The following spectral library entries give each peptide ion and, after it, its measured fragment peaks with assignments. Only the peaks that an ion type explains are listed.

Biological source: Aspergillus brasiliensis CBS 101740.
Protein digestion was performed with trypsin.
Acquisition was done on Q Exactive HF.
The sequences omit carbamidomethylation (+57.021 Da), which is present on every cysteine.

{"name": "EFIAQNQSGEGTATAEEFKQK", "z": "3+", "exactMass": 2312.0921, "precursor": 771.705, "ions": [[200.102, 176, "internal AQ"], [243.109, 245, "internal QN"], [249.123, 795, "a2"], [258.145, 143, "y2-NH3"], [259.107, 192, "b2-H2O"], [276.169, 125, "internal FK"], [277.118, 1000, "b2"], [372.190, 316, "b3-H2O"], [390.201, 145, "b3"], [550.331, 214, "y4"], [605.306, 133, "y11++"], [741.860, 145, "y14++"], [742.355, 200, "y14++ iso1"], [797.370, 172, "y15-NH3++"], [808.419, 194, "y6"], [862.903, 247, "y16++"], [879.448, 281, "y7"], [918.421, 299, "b8"], [962.457, 206, "y18++"], [980.500, 310, "y8"], [1051.541, 279, "y9"], [1209.602, 361, "y11"], [1395.648, 248, "y13"], [1482.695, 186, "y14"], [1483.703, 231, "y14 iso1"]]}
Probability correct: 99%

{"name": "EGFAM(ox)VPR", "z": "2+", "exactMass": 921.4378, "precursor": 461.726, "ions": [[70.066, 257, "imm P"], [72.081, 123, "imm V"], [84.045, 121, "imm E-H2O"], [102.055, 140, "a1"], [120.081, 1000, "imm F"], [159.076, 59, "a2"], [169.060, 90, "b2-H2O"], [169.133, 48, "internal VP-CO"], [175.120, 245, "y1"], [187.070, 97, "b2"], [191.119, 50, "internal FA-CO"], [197.127, 51, "internal VP"], [219.113, 50, "internal FA"], [255.142, 70, "y2-NH3"], [263.158, 57, "y5-CH4SO++"], [272.171, 496, "y2"], [295.159, 65, "y5++"], [316.129, 112, "b3-H2O"], [371.239, 317, "y3"], [387.166, 193, "b4-H2O"], [454.275, 202, "y4-CH4SO"], [518.274, 268, "y4"], [525.314, 199, "y5-CH4SO"], [534.204, 57, "b5-H2O"], [589.308, 273, "y5"], [672.380, 82, "y6-CH4SO"]]}
Probability correct: 99%